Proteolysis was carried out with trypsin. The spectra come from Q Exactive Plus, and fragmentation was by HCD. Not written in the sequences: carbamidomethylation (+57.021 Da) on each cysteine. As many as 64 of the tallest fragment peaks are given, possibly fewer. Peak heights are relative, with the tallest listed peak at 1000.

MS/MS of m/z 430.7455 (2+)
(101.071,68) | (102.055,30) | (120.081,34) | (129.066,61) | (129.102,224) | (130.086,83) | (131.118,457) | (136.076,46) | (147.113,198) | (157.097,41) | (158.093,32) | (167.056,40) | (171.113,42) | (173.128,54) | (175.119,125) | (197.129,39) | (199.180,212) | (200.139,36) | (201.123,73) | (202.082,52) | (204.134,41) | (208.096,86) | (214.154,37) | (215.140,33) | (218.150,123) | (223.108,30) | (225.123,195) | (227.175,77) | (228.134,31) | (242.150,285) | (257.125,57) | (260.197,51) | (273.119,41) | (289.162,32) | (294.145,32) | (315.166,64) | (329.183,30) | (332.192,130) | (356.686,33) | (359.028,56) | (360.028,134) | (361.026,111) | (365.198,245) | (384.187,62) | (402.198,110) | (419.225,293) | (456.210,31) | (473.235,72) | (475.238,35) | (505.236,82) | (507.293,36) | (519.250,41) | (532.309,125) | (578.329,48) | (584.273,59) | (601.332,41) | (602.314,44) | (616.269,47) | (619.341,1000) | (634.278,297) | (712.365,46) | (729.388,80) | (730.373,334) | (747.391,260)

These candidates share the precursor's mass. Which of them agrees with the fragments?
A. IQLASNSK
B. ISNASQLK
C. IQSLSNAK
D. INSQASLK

Option C. b and y ions with a match: 4 for A, 6 for B, 8 for C and 5 for D.

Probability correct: 99%
Fragment ions: Q immonium 101.071, y1-H2O 129.102, y1-NH3 130.086, y1 147.113, y2-H2O 200.139, y2-NH3 201.123, internal SN 202.082, a2 214.154, y2 218.150, b2-NH3 225.123, b2 242.150, internal SNA 273.119, y3-NH3 315.166, b3 329.183, y3 332.192, y7-H2O²⁺ 365.198, y4-NH3 402.198, y4 419.225, y5 532.309, y6-H2O 601.332, y6-NH3 602.314, y6 619.341, y7-H2O 729.388, y7-NH3 730.373